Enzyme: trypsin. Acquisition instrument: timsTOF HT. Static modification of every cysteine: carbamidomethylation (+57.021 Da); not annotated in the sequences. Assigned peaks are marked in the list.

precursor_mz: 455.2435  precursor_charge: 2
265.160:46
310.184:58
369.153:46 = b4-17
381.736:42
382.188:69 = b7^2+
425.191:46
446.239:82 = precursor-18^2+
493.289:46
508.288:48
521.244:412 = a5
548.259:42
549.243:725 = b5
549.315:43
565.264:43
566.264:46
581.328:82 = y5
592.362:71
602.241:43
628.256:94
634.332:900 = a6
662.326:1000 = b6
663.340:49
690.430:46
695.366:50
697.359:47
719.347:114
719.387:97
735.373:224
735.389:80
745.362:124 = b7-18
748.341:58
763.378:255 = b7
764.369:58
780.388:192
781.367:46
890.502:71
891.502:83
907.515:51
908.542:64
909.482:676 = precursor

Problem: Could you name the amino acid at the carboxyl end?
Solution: Lysine (K).

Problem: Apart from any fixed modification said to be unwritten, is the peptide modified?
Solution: No, there is none to report.

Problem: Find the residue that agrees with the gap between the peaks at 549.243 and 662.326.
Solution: A residue mass of 113.084, that of leucine or isoleucine (L/I), matches the observed gap of 113.083.

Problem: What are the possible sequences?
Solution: GRDGYLTK (very likely, 95%)

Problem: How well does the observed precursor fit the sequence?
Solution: Taking 455.2431 as the calculated m/z, the error equals +1.0 ppm.